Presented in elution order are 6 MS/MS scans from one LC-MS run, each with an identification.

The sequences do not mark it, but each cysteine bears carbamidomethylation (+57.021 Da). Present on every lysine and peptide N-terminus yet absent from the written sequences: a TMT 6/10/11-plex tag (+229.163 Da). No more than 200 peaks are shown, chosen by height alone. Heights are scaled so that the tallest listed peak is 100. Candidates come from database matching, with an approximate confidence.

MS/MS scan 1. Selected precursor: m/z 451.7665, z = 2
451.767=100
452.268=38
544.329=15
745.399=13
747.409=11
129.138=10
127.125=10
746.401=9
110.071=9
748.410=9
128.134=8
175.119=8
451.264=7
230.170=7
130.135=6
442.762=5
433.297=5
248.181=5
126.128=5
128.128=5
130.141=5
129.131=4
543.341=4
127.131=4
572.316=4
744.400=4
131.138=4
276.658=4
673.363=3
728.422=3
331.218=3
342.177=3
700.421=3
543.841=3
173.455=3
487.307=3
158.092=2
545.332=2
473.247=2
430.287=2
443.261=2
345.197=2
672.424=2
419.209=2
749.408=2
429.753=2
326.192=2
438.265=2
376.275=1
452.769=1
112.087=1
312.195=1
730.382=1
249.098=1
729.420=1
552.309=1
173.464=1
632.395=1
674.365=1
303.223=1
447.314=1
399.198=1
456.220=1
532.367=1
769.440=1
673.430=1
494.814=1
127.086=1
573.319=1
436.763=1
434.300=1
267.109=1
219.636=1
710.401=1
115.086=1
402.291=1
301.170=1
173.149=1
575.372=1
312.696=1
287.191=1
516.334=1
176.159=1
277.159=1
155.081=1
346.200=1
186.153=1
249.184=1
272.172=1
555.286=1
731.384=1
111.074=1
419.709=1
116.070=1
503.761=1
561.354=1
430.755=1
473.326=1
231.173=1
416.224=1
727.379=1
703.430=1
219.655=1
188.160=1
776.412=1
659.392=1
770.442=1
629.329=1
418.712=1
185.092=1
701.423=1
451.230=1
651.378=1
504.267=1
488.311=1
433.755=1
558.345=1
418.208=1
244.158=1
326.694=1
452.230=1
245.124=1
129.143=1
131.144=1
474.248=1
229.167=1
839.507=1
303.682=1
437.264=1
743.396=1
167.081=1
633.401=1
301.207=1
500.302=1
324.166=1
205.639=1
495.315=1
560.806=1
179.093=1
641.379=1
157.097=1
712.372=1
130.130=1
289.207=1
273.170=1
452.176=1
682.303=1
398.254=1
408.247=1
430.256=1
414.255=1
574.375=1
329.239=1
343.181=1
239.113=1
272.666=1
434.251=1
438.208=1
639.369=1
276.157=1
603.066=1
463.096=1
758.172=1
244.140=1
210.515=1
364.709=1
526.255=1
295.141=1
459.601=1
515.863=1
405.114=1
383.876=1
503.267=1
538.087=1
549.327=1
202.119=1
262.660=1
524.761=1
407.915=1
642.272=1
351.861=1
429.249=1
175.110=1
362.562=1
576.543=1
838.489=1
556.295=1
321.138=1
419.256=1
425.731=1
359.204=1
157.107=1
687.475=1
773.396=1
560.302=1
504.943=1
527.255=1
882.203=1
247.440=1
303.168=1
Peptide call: TVGGPSR, firm
Mods: only the fixed ones | Precursor mass error: +0.0 ppm | Bonds covered: 6 of 6 | From protein: Testis-specific H1 histone (H1-7, Q75WM6)
Assigned peaks:
mz,ion
175.119,y1
359.204,y3
416.224,y4
473.247,y5
572.316,y6
331.218,b1
430.287,b2
487.307,b3
544.329,b4
641.379,b5
728.422,b6
157.107,y1-H2O
158.092,y1-NH3
244.140,y2-H2O
245.124,y2-NH3
342.177,y3-NH3
399.198,y4-NH3
456.220,y5-NH3
555.286,y6-NH3
710.401,b6-H2O
303.223,a1
402.291,a2
516.334,a4
700.421,a6
442.762,parent-H2O^2
451.767,parent^2
112.087,imm(R-NH3)
230.170,whole tag
126.128,reporter ion
127.125,reporter ion
127.131,reporter ion
128.128,reporter ion
128.134,reporter ion
129.131,reporter ion
129.138,reporter ion
129.143,reporter ion
130.130,reporter ion
130.135,reporter ion
130.141,reporter ion
131.138,reporter ion
131.144,reporter ion
231.173,whole tag iso1
343.181,y3-NH3 iso1
443.261,parent-H2O^2 iso1
452.268,parent^2 iso1
452.769,parent^2 iso2
474.248,y5 iso1
488.311,b3 iso1
545.332,b4 iso1
556.295,y6-NH3 iso1
573.319,y6 iso1
701.423,a6 iso1
729.420,b6 iso1

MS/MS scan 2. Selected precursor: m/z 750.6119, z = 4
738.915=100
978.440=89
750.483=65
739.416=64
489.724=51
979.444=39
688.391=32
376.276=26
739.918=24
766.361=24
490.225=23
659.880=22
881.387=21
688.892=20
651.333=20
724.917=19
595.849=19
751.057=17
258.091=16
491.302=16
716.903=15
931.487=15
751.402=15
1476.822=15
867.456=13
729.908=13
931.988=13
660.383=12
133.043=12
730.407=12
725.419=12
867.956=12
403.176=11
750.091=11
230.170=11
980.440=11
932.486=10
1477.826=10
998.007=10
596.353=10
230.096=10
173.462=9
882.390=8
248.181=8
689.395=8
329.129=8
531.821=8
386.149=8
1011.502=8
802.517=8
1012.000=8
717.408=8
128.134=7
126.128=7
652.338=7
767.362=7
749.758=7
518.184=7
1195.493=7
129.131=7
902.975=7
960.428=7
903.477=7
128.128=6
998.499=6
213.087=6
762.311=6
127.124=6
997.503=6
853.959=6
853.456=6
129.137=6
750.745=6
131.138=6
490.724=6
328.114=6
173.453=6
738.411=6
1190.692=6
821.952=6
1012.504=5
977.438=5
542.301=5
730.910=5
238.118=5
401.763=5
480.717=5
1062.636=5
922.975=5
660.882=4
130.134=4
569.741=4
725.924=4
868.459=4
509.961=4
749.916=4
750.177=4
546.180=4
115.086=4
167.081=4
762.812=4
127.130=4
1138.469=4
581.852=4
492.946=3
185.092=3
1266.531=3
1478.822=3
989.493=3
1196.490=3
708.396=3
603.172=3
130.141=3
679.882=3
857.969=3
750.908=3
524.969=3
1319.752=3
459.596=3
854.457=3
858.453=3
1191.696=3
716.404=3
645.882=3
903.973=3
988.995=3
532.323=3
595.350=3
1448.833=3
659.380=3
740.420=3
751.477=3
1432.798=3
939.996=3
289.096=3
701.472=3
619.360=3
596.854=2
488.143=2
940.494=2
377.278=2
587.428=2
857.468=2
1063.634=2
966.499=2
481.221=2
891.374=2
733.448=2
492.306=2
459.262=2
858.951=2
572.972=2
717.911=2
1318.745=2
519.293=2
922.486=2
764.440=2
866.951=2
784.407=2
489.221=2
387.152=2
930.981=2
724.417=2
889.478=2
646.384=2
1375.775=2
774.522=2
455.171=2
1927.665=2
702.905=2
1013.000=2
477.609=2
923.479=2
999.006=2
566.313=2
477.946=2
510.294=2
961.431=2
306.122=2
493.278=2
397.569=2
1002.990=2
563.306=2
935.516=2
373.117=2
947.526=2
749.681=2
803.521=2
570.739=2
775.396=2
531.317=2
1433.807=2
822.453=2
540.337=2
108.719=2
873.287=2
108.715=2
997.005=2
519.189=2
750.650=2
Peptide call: KNTPYQQGTPCAGCPDDCDK, firm
Mods: only the fixed ones | Precursor mass error: -0.2 ppm | Bonds covered: 17 of 19 | From protein: Cysteine-rich secretory protein 2 (CRISP2, P16562)
Assigned peaks:
mz,ion
376.276,y1
491.302,y2
651.333,y3
766.361,y4
881.387,y5
978.440,y6
489.724,y6^2
1138.469,y7
569.741,y7^2
1195.493,y8
1266.531,y9
762.311,y11^2
587.428,b1
701.472,b2
802.517,b3
401.763,b3^2
1062.636,b5
531.821,b5^2
1190.692,b6
595.849,b6^2
1318.745,b7
659.880,b7^2
1375.775,b8
688.391,b8^2
1476.822,b9
738.915,b9^2
867.456,b11^2
902.975,b12^2
931.487,b13^2
1011.502,b14^2
960.428,y6-H2O
480.717,y6-H2O^2
679.882,b8-NH3^2
729.908,b9-H2O^2
858.453,b11-H2O^2
922.486,b13-H2O^2
922.975,b13-NH3^2
1002.990,b14-NH3^2
774.522,a3
1448.833,a9
185.092,internal PD-CO
213.087,internal PD
230.096,internal PC-CO
258.091,internal PC
289.096,internal CAG
328.114,internal PDD
329.129,internal PCA
373.117,internal CPD
386.149,internal PCAG
488.143,internal CPDD
546.180,internal PCAGC
603.172,internal PDDCD
133.043,imm(C(cam))
230.170,whole tag
126.128,reporter ion
127.124,reporter ion
127.130,reporter ion
128.128,reporter ion
128.134,reporter ion
129.131,reporter ion
129.137,reporter ion
130.134,reporter ion
130.141,reporter ion
131.138,reporter ion
377.278,y1 iso1
387.152,internal PCAG iso1
481.221,y6-H2O^2 iso1
490.225,y6^2 iso1
490.724,y6^2 iso2
492.306,y2 iso1
532.323,b5^2 iso1
596.353,b6^2 iso1
596.854,b6^2 iso2
652.338,y3 iso1
660.383,b7^2 iso1
660.882,b7^2 iso2
688.892,b8^2 iso1
689.395,b8^2 iso2
730.407,b9-H2O^2 iso1
730.910,b9-H2O^2 iso2
739.416,b9^2 iso1
739.918,b9^2 iso2
740.420,b9^2 iso3
762.812,y11^2 iso1
767.362,y4 iso1
803.521,b3 iso1
858.951,b11-H2O^2 iso1
867.956,b11^2 iso1
868.459,b11^2 iso2
882.390,y5 iso1
903.477,b12^2 iso1
903.973,b12^2 iso2
923.479,b13-NH3^2 iso1
931.988,b13^2 iso1
932.486,b13^2 iso2
961.431,y6-H2O iso1
979.444,y6 iso1
980.440,y6 iso2
1012.000,b14^2 iso1
1012.504,b14^2 iso2
1013.000,b14^2 iso3
1063.634,b5 iso1
1191.696,b6 iso1
1196.490,y8 iso1
1319.752,b7 iso1
1477.826,b9 iso1
1478.822,b9 iso2

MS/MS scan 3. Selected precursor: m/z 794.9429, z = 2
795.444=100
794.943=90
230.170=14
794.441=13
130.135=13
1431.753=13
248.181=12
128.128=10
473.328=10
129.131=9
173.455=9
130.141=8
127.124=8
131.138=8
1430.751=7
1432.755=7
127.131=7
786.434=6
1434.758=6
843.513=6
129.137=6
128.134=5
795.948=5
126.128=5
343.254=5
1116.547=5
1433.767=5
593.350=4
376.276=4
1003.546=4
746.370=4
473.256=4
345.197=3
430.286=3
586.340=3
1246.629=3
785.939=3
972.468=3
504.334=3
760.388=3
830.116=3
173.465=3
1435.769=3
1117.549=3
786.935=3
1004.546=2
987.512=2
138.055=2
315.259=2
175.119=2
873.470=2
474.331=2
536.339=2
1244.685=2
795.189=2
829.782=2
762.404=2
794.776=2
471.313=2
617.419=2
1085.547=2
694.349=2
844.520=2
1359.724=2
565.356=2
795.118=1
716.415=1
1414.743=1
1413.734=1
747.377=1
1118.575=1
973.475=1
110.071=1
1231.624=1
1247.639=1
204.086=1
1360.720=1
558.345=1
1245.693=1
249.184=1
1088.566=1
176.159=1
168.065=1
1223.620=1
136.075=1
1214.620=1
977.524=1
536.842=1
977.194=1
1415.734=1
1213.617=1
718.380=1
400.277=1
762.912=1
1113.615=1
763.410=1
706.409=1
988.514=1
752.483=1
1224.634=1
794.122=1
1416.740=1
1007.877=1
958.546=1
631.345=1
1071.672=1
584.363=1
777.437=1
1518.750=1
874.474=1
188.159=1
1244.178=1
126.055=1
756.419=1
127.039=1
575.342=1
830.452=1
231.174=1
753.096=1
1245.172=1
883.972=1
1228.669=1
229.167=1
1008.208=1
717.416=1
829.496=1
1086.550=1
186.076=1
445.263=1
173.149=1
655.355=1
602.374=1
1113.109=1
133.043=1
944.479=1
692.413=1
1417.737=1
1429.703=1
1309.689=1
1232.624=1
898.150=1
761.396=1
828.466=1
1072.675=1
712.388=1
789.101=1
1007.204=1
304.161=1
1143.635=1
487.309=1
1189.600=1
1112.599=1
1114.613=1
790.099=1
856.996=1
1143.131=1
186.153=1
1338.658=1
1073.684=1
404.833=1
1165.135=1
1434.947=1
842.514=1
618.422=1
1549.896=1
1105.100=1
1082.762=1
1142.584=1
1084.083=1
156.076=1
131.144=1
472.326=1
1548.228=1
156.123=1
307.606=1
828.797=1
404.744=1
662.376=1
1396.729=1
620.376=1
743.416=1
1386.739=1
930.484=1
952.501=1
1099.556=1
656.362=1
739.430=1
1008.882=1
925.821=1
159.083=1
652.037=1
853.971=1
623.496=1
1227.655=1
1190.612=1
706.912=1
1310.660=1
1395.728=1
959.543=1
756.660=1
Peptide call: IGACELNEPK, firm
Mods: only the fixed ones | Precursor mass error: +1.0 ppm | Bonds covered: 9 of 9 | From protein: ATP-dependent RNA helicase DHX29 (DHX29, Q7Z478)
Assigned peaks:
mz,ion
376.276,y1
473.328,y2
602.374,y3
716.415,y4
829.496,y5
958.546,y6
1118.575,y7
1189.600,y8
1246.629,y9
343.254,b1
400.277,b2
471.313,b3
631.345,b4
760.388,b5
873.470,b6
987.512,b7
1116.547,b8
1213.617,b9
584.363,y3-H2O
315.259,a1
1088.566,a8
785.939,parent-H2O^2
786.434,parent-NH3^2
794.943,parent^2
133.043,imm(C(cam))
230.170,whole tag
126.128,reporter ion
127.124,reporter ion
127.131,reporter ion
128.128,reporter ion
128.134,reporter ion
129.131,reporter ion
129.137,reporter ion
130.135,reporter ion
130.141,reporter ion
131.138,reporter ion
131.144,reporter ion
231.174,whole tag iso1
474.331,y2 iso1
717.416,y4 iso1
761.396,b5 iso1
786.935,parent-NH3^2 iso1
795.444,parent^2 iso1
795.948,parent^2 iso2
874.474,b6 iso1
959.543,y6 iso1
988.514,b7 iso1
1117.549,b8 iso1
1190.612,y8 iso1
1214.620,b9 iso1
1247.639,y9 iso1

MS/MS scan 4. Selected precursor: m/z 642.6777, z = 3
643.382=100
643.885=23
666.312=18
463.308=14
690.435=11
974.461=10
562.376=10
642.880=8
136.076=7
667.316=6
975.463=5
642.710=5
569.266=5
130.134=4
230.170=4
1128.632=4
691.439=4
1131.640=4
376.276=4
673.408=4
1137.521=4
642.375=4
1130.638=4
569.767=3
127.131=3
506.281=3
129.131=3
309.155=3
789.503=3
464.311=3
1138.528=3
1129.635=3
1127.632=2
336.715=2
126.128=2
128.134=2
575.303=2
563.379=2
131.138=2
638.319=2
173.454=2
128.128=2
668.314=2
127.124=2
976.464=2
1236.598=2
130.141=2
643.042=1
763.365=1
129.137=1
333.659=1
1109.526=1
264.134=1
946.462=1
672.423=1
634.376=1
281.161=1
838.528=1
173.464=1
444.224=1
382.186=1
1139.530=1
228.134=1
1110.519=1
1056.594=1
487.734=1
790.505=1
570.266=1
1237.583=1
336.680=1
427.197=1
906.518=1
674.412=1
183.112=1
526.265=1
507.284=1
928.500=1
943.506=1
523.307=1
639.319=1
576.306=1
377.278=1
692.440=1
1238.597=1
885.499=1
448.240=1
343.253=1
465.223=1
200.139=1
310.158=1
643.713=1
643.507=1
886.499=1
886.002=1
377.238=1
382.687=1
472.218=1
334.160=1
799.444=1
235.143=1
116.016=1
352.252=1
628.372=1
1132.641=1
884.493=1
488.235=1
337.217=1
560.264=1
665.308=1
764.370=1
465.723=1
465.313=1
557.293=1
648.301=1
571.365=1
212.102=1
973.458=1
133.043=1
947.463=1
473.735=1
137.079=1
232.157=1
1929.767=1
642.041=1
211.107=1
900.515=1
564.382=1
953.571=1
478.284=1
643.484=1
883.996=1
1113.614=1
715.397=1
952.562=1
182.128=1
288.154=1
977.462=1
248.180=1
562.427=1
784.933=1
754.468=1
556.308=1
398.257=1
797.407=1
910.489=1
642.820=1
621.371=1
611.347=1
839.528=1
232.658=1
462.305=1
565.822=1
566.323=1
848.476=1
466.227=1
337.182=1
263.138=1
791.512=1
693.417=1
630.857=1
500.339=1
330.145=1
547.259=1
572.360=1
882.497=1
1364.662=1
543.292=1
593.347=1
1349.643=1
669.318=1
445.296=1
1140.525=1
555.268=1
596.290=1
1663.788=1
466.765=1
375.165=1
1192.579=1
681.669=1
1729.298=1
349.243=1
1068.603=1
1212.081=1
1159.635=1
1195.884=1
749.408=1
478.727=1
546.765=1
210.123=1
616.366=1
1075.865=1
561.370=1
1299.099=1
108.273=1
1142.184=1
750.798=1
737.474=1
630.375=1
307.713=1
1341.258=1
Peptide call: FECPPNYVQVSK, firm
Mods: only the fixed ones | Precursor mass error: -0.5 ppm | Bonds covered: 10 of 11 | From protein: Fibulin-2 (FBLN2, P98095)
Assigned peaks:
mz,ion
376.276,y1
463.308,y2
232.157,y2^2
562.376,y3
690.435,y4
789.503,y5
952.562,y6
630.857,y9^2
377.238,b1
506.281,b2
666.312,b3
763.365,b4
974.461,b6
1137.521,b7
1236.598,b8
1364.662,b9
445.296,y2-H2O
672.423,y4-H2O
673.408,y4-NH3
336.715,y4-H2O^2
648.301,b3-H2O
349.243,a1
478.284,a2
638.319,a3
946.462,a6
1109.526,a7
200.139,internal VQ-CO
212.102,internal PN
228.134,internal VQ
235.143,internal YV-CO
263.138,internal YV
309.155,internal PPN
375.165,internal PNY
472.218,internal PPNY
133.043,imm(C(cam))
136.076,imm(Y)
230.170,whole tag
126.128,reporter ion
127.124,reporter ion
127.131,reporter ion
128.128,reporter ion
128.134,reporter ion
129.131,reporter ion
129.137,reporter ion
130.134,reporter ion
130.141,reporter ion
131.138,reporter ion
137.079,imm(Y) iso1
310.158,internal PPN iso1
337.217,y4-H2O^2 iso1
377.278,y1 iso1
464.311,y2 iso1
465.313,y2 iso2
507.284,b2 iso1
563.379,y3 iso1
564.382,y3 iso2
639.319,a3 iso1
667.316,b3 iso1
668.314,b3 iso2
669.318,b3 iso3
674.412,y4-NH3 iso1
691.439,y4 iso1
692.440,y4 iso2
764.370,b4 iso1
790.505,y5 iso1
791.512,y5 iso2
947.463,a6 iso1
953.571,y6 iso1
975.463,b6 iso1
976.464,b6 iso2
977.462,b6 iso3
1138.528,b7 iso1
1139.530,b7 iso2
1140.525,b7 iso3

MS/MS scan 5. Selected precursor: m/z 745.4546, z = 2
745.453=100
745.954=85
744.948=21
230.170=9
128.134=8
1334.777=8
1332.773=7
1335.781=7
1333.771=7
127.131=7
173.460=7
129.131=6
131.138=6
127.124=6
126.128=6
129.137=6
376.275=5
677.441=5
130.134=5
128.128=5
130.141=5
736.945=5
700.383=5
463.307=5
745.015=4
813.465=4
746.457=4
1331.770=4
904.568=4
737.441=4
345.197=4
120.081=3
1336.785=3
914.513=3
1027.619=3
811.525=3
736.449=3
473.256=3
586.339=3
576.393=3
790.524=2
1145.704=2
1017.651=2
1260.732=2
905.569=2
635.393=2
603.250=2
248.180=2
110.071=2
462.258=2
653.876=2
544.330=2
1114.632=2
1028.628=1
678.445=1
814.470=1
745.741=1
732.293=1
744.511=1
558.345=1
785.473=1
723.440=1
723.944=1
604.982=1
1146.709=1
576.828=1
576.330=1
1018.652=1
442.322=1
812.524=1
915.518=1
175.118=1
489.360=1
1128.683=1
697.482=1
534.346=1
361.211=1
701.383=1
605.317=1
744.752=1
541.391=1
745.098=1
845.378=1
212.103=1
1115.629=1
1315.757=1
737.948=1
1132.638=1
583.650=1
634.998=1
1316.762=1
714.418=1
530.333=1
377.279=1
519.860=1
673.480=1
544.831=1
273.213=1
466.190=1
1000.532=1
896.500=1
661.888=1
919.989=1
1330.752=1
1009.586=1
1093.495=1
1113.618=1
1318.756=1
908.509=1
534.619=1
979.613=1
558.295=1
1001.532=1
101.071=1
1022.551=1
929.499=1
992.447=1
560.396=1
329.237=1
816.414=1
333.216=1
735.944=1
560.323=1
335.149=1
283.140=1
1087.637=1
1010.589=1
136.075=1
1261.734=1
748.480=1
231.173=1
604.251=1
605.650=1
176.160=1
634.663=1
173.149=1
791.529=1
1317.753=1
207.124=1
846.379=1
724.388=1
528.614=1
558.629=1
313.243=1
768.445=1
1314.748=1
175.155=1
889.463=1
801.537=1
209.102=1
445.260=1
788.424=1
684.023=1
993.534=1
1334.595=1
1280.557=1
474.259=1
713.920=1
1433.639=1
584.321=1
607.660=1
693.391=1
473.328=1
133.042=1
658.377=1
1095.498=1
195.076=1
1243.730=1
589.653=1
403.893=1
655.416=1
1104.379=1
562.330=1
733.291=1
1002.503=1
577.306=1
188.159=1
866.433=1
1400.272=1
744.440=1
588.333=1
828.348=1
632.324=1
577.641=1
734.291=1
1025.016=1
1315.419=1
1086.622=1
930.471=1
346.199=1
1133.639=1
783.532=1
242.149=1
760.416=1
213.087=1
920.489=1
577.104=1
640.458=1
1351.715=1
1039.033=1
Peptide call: DQLNITLSK, firm
Mods: only the fixed ones | Precursor mass error: +2.0 ppm | Bonds covered: 8 of 8 | From protein: Intermembrane lipid transfer protein VPS13A (VPS13A, Q96RL7)
Assigned peaks:
mz,ion
376.275,y1
463.307,y2
576.393,y3
677.441,y4
790.524,y5
904.568,y6
1017.651,y7
1145.704,y8
345.197,b1
473.256,b2
586.339,b3
700.383,b4
813.465,b5
914.513,b6
1114.632,b8
1128.683,y8-NH3
896.500,b6-H2O
1009.586,b7-H2O
445.260,a2
558.345,a3
785.473,a5
736.449,parent-H2O^2
736.945,parent-NH3^2
745.453,parent^2
101.071,imm(Q)
230.170,whole tag
126.128,reporter ion
127.124,reporter ion
127.131,reporter ion
128.128,reporter ion
128.134,reporter ion
129.131,reporter ion
129.137,reporter ion
130.134,reporter ion
130.141,reporter ion
131.138,reporter ion
231.173,whole tag iso1
346.199,b1 iso1
377.279,y1 iso1
474.259,b2 iso1
678.445,y4 iso1
701.383,b4 iso1
737.441,parent-NH3^2 iso1
737.948,parent-NH3^2 iso2
745.954,parent^2 iso1
746.457,parent^2 iso2
791.529,y5 iso1
814.470,b5 iso1
905.569,y6 iso1
915.518,b6 iso1
1010.589,b7-H2O iso1
1018.652,y7 iso1
1115.629,b8 iso1
1146.709,y8 iso1

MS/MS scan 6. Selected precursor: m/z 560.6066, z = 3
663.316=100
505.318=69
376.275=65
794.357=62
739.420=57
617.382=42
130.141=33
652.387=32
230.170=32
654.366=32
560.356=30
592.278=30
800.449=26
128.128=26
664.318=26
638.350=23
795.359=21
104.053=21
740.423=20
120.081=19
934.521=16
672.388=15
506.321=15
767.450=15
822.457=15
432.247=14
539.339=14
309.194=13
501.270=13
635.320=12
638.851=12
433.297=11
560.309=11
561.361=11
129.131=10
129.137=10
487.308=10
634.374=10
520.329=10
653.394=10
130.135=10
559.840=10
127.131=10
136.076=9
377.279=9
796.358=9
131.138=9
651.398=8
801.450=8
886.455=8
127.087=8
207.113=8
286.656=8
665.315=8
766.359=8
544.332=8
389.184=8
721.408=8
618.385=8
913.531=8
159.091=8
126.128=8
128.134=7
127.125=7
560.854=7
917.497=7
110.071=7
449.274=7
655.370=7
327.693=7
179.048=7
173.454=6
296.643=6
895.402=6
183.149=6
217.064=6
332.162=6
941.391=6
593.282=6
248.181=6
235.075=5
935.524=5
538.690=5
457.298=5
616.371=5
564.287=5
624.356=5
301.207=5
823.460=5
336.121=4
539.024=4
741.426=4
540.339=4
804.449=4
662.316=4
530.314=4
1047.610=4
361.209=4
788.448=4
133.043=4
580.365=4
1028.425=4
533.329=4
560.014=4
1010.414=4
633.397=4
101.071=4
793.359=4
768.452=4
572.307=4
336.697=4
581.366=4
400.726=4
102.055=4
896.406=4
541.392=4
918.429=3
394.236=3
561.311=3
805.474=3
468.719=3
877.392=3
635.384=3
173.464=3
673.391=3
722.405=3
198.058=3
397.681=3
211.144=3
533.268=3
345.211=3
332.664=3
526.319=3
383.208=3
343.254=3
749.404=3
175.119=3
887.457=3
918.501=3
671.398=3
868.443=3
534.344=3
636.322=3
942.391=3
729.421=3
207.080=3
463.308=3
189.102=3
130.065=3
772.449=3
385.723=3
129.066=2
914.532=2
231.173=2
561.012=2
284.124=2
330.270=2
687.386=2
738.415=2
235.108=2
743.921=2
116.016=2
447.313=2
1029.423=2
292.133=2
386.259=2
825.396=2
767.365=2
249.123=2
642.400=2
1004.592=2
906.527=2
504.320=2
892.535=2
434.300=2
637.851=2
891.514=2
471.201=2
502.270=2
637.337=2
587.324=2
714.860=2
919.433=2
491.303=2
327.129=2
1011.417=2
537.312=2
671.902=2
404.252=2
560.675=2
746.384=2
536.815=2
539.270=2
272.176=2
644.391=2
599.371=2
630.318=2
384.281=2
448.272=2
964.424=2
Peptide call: AMCAMM[+15.9949]SFEK, firm
Mods: oxidation on M6 | Precursor mass error: +1.4 ppm | Bonds covered: 9 of 9 | From protein: Protein-glutamine gamma-glutamyltransferase 4 (TGM4, P49221)
Assigned peaks:
mz,ion
376.275,y1
505.318,y2
652.387,y3
739.420,y4
886.455,y5
301.207,b1
432.247,b2
592.278,b3
663.316,b4
794.357,b5
941.391,b6
1028.425,b7
487.308,y2-H2O
634.374,y3-H2O
721.408,y4-H2O
361.209,y4-H2O^2
822.457,y5-CH4SO
868.443,y5-H2O
877.392,b6-CH4SO
964.424,b7-CH4SO
1010.414,b7-H2O
404.252,a2
564.287,a3
635.320,a4
766.359,a5
539.270,parent-CH4SO^3
207.080,internal M[+15.9949]S-CO
207.113,internal SF-CO
217.064,internal M[+15.9949]S-H2O
235.075,internal M[+15.9949]S
235.108,internal SF
102.055,imm(E)
104.053,imm(M)
120.081,imm(F)
133.043,imm(C(cam))
230.170,whole tag
126.128,reporter ion
127.125,reporter ion
127.131,reporter ion
128.128,reporter ion
128.134,reporter ion
129.131,reporter ion
129.137,reporter ion
130.135,reporter ion
130.141,reporter ion
131.138,reporter ion
231.173,whole tag iso1
377.279,y1 iso1
506.321,y2 iso1
593.282,b3 iso1
636.322,a4 iso1
653.394,y3 iso1
664.318,b4 iso1
722.405,y4-H2O iso1
740.423,y4 iso1
741.426,y4 iso2
767.365,a5 iso1
795.359,b5 iso1
796.358,b5 iso2
823.460,y5-CH4SO iso1
887.457,y5 iso1
942.391,b6 iso1
1011.417,b7-H2O iso1
1029.423,b7 iso1

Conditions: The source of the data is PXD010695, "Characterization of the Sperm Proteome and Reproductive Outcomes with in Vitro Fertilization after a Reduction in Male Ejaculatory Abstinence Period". Sample source (organism): Homo sapiens. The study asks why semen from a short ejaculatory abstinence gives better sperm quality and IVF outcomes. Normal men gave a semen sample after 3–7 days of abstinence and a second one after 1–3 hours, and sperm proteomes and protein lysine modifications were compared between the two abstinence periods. The digesting enzyme was trypsin. The mass spectrometer used was Orbitrap Fusion, with HCD as the fragmentation method.